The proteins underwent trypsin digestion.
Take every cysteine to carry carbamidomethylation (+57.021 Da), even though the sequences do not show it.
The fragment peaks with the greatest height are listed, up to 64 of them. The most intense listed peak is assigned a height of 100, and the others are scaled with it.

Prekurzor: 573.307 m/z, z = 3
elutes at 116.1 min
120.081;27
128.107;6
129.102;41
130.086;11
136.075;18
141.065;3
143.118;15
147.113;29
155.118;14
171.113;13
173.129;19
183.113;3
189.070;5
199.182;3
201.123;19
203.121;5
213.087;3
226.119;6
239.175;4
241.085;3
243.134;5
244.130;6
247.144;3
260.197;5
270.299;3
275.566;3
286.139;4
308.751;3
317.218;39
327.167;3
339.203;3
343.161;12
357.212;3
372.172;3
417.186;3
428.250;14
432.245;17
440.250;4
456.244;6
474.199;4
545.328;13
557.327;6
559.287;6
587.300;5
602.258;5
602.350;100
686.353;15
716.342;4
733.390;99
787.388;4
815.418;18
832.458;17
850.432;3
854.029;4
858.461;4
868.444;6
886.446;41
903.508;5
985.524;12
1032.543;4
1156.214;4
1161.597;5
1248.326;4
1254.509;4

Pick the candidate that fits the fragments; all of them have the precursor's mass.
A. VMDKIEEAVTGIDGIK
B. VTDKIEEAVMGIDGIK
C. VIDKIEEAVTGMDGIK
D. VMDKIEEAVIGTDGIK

Choice B (VTDKIEEAVMGIDGIK). Matched b and y ions stand at 7 for A, 15 for B, 4 for C and 4 for D.

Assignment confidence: confident
Peak identities:
602.350	y6
733.390	y7
886.446	b8
129.102	y1-18
317.218	y3
147.113	y1
173.129	a2
201.123	b2
815.418	b7
432.245	y4
832.458	y8
143.118	internal-AV-28
171.113	internal-AV
545.328	y5
985.524	b9
343.161	internal-GIDG
130.086	y1-17
244.130	internal-DK
557.327	b5
868.444	b8-18
587.300	b11(2+)
189.070	internal-MG
260.197	y2
243.134	internal-IE
286.139	internal-GID
1032.543	y10
858.461	a8
357.212	internal-DKI
183.113	b2-18